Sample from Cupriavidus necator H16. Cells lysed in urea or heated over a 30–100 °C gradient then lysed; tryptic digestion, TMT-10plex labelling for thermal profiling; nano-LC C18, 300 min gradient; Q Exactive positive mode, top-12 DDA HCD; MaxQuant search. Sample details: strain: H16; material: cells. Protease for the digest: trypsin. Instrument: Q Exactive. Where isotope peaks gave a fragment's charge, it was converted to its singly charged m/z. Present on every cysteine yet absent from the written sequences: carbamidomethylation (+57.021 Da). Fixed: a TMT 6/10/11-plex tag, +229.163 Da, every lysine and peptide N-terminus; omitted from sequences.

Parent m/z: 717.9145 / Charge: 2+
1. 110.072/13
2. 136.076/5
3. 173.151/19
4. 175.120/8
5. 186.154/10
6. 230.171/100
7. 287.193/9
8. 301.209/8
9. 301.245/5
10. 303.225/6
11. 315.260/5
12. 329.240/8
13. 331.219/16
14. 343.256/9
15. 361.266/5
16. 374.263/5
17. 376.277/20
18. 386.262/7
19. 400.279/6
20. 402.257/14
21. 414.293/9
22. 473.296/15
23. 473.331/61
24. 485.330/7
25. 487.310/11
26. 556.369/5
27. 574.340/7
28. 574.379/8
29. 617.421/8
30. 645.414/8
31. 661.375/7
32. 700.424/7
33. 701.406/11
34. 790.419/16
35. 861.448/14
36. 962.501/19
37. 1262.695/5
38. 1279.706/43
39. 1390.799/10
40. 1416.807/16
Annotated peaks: 376.28 is y1+ +K; 473.33 is y2+ +P; 574.38 is y3+ +T; 645.41 is y4+ +A; 331.22 is b1+ +T; 402.26 is b2+ +A; 473.30 is b3+ +A; 574.34 is b4+ +T; 661.38 is b5+ +S; 790.42 is b6+ +E; 861.45 is b7+ +A; 962.50 is b8+ +T; 556.37 is y3-H2O+; 303.23 is a1+; 374.26 is a2+; 230.17 is whole tag
What it could be:
#1 TAATSEATPK	0.99
Modifications: only the fixed ones
Molecular formula: C56[13C]8H109N13[15N]2O21
Theoretical neutral mass: 1433.8132 Da
Error: +0.9 ppm
Bond coverage: 9 of 9
Protein match: DUF72 domain-containing protein (H16_A0058, Q0KFL1)
Species: Cupriavidus necator